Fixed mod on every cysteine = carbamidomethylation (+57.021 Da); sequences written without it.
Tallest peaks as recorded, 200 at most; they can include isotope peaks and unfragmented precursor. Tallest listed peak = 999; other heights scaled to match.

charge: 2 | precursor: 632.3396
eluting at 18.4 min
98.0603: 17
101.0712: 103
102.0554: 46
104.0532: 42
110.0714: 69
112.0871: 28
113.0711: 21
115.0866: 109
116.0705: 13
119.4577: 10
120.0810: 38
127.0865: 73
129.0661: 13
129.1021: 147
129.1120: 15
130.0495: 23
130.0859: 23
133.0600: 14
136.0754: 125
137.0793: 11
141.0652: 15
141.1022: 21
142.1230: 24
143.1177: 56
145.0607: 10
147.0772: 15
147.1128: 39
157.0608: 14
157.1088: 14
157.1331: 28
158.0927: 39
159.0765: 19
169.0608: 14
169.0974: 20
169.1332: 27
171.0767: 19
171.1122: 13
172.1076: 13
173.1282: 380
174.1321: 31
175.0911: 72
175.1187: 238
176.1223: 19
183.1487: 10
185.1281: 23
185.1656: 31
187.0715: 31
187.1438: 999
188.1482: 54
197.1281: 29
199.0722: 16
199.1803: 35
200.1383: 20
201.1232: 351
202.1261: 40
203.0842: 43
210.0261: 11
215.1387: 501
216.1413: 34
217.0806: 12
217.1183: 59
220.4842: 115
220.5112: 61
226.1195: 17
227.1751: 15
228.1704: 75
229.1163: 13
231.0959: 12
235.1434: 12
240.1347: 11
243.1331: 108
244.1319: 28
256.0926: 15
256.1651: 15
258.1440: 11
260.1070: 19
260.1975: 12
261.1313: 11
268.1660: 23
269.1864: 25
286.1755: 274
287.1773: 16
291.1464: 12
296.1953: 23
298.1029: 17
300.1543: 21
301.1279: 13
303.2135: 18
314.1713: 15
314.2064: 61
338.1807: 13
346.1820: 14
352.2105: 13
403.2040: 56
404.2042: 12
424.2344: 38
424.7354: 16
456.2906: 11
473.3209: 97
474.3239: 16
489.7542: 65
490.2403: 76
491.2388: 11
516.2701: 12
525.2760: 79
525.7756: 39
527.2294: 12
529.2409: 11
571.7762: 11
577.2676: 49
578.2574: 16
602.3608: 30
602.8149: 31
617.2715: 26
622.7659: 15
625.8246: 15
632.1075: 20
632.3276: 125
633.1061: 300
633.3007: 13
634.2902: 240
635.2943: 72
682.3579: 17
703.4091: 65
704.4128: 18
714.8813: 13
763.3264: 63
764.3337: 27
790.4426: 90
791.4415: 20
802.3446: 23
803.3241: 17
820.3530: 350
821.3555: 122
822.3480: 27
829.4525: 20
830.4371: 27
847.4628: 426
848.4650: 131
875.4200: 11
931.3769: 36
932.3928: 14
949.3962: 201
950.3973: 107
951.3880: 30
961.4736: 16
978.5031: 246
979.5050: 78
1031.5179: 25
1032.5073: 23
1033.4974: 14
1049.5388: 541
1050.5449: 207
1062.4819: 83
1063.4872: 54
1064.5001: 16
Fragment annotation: 175.1187 -> y1, 303.2135 -> y2, 473.3209 -> y4, 602.3608 -> y5, 703.4091 -> y6, 352.2105 -> y6²⁺, 790.4426 -> y7, 847.4628 -> y8, 424.2344 -> y8²⁺, 978.5031 -> y9, 489.7542 -> y9²⁺, 1049.5388 -> y10, 525.2760 -> y10²⁺, 215.1387 -> b2, 286.1755 -> b3, 961.4736 -> b10, 157.1088 -> y1-H2O, 158.0927 -> y1-NH3, 456.2906 -> y4-NH3, 829.4525 -> y8-H2O, 830.4371 -> y8-NH3, 1032.5073 -> y10-NH3, 516.2701 -> y10-H2O²⁺, 197.1281 -> b2-H2O, 268.1660 -> b3-H2O, 187.1438 -> a2, 143.1177 -> int GL-CO, 145.0607 -> int GS, 157.1331 -> int IA-CO, 159.0765 -> int EG-CO, 169.0608 -> int EG-H2O, 171.1122 -> int GL, 175.0911 -> int AM-CO, 185.1281 -> int IA, 187.0715 -> int EG, 203.0842 -> int AM, 231.0959 -> int TE, 260.1070 -> int AMG, 300.1543 -> int EGL, 102.0554 -> Imm-E, 104.0532 -> Imm-M, 112.0871 -> Imm-R-NH3, 129.1120 -> Imm-R, 176.1223 -> y1 13C, 188.1482 -> a2 13C, 216.1413 -> b2 13C, 287.1773 -> b3 13C, 424.7354 -> y8²⁺ 13C, 474.3239 -> y4 13C, 525.7756 -> y10²⁺ 13C, 704.4128 -> y6 13C, 791.4415 -> y7 13C, 848.4650 -> y8 13C, 979.5050 -> y9 13C, 1050.5449 -> y10 13C
Assignment: TIAMGSTEGLKR
ID confidence: confident, 99%
Modifications: none | Calculated monoisotopic mass: 1262.6653 Da | Precursor error: -0.5 ppm | Share of listed intensity explained: 50% | Bond coverage: 9 of 11 | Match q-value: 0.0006 | Precursor neutral mass: 1262.665 Da | Residues whose order the peaks leave open: T1-I2, G9-L10
Further peaks fit a co-eluting peptide: SLLEGEGSSGGGGR [z=2] - 201.1232 -> b2, 314.2064 -> b3, 346.1820 -> y4, 403.2040 -> y5, 577.2676 -> y7, 634.2902 -> y8, 763.3264 -> y9, 820.3530 -> y10, 949.3962 -> y11, 1062.4819 -> y12

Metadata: The proteins were cleaved with trypsin. The instrument was Q Exactive HF, and the fragmentation method was HCD.